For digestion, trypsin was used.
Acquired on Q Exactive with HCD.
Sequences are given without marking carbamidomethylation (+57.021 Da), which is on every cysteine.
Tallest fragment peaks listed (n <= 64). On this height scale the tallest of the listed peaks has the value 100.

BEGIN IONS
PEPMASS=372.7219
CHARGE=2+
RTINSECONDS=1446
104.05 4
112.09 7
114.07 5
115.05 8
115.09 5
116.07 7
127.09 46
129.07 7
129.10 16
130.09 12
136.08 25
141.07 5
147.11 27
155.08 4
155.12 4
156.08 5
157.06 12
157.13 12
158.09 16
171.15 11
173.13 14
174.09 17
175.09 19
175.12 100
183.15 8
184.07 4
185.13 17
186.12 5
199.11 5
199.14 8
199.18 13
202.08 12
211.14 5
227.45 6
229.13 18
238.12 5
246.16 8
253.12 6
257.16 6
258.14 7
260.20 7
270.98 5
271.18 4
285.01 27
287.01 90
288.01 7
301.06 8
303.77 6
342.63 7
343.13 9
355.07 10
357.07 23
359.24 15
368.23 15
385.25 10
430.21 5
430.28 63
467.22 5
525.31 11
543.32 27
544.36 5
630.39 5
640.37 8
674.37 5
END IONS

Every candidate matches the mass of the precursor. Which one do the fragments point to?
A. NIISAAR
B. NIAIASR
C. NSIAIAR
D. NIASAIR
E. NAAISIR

C, namely NSIAIAR. Matches (b and y ions) = 3 for A, 2 for B, 6 for C, 3 for D and 2 for E.

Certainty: almost certain
Fragment annotation:
175.12,y1
430.28,y4
229.13,y2-NH3
174.09,a2
158.09,y1-NH3
359.24,y3
202.08,b2
246.16,y2
112.09,imm(R-NH3)
630.39,y6
184.07,b2-H2O